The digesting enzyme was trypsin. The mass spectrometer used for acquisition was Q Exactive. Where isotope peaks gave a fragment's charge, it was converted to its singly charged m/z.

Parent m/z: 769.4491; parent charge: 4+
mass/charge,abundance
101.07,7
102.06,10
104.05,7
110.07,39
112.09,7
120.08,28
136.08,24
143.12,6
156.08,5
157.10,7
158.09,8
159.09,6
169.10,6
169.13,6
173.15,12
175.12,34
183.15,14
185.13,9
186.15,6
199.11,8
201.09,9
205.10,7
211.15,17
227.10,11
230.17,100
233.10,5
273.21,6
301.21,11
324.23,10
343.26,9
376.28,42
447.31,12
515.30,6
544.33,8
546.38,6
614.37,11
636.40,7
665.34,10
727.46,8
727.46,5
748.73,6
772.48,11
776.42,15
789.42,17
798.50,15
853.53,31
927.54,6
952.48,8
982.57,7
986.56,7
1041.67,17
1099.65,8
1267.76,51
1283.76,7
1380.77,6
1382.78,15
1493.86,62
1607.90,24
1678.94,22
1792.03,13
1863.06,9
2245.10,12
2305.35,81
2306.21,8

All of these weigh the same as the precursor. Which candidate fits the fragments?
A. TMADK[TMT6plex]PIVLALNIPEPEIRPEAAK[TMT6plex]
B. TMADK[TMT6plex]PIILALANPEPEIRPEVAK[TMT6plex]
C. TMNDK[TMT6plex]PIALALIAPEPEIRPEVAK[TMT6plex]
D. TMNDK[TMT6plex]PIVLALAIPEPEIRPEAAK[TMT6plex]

Candidate B. Match counts for b and y ions: 5 for A, 16 for B, 8 for C and 3 for D.

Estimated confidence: near certain, 99%
Explained peaks:
376.28 y1+
447.31 y2+
546.38 y3+
772.48 y5+
1041.67 y7+
1267.76 y9+
1493.86 y11+
1607.90 y12+
1678.94 y13+
1792.03 y14+
1863.06 y15+
233.10 b2+
776.42 b5+
986.56 b7+
1099.65 b8+
1283.76 b10+
205.10 a2+
324.23 int. PII
544.33 int. ADK[TMT6plex]
102.06 E immonium
104.05 M immonium
112.09 R-NH3 immonium
230.17 cleaved tag